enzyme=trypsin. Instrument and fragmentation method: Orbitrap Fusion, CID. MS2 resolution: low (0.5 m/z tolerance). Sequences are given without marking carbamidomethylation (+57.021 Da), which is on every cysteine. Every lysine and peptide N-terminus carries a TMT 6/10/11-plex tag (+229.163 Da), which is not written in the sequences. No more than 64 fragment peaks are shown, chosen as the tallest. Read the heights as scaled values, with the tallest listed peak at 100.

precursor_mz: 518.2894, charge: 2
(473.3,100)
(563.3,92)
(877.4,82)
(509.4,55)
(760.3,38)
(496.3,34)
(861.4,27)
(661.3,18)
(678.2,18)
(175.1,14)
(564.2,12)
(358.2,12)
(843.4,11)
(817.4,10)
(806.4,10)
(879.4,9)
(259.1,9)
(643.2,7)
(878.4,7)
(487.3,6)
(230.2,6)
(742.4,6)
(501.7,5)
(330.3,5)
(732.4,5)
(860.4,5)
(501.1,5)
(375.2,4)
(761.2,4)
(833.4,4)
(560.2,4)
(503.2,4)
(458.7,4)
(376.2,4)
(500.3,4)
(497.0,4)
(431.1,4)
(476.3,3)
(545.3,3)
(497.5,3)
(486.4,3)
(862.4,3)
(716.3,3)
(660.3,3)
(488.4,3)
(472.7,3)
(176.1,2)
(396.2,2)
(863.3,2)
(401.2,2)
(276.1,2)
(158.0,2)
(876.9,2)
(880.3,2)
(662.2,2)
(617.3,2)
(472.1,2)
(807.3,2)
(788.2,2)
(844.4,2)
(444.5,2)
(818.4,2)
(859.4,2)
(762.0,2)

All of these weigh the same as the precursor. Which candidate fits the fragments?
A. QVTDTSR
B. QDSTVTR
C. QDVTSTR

Option B, QDSTVTR. Count of matched b and y ions: 4 for A, 12 for B and 8 for C.

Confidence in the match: confident, 99%
What each peak is:
mz,ion
158.0,y1-NH3
175.1,y1
259.1,y2-NH3
276.1,y2
330.3,a1
358.2,b1
375.2,y3
473.3,b2
476.3,y4
509.4,precursor-H2O 2+
545.3,y5-H2O
560.2,b3
563.3,y5
564.2,y5 13C
643.2,b4-H2O
660.3,y6-H2O
661.3,b4
662.2,b4 13C
678.2,y6
742.4,b5-H2O
760.3,b5
761.2,b5 13C
833.4,a6
843.4,b6-H2O
861.4,b6
862.4,b6 13C